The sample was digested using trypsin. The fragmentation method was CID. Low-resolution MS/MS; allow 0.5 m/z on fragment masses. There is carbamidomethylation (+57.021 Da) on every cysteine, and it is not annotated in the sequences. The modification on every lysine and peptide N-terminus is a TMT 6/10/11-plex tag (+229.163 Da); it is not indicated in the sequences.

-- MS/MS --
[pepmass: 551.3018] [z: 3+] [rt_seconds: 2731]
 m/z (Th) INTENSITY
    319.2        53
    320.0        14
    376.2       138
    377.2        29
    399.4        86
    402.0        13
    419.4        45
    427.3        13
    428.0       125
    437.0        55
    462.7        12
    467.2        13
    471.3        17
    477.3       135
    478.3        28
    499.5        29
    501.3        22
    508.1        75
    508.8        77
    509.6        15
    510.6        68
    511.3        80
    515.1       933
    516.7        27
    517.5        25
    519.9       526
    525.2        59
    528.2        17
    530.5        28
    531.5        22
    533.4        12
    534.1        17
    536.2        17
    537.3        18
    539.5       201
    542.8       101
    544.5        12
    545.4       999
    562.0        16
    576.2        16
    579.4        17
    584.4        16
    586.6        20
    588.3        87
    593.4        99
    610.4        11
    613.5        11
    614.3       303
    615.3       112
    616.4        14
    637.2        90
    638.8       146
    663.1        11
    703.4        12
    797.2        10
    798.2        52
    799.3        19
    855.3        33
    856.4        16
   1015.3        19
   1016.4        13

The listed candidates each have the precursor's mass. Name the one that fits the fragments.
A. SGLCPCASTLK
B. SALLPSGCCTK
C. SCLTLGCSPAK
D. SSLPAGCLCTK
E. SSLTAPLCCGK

The answer is B. Count of matched b and y ions: 1 for A, 15 for B, 5 for C, 8 for D and 4 for E.

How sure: confident, 99%
Annotation:
mz,ion
319.2,y3++
376.2,y1+
377.2,y1+ 13C
399.4,y4++ or b6++
428.0,y5++ or b7++
477.3,y2+
478.3,y2+ 13C
501.3,b3+
508.1,b8++
510.6,y7-H2O++
519.9,y7++
545.4,precursor-H2O+++
588.3,b9++
614.3,b4+
615.3,b4+ 13C
637.2,y3+
638.8,b10++
798.2,b6+
799.3,b6+ 13C
855.3,b7+
856.4,b7+ 13C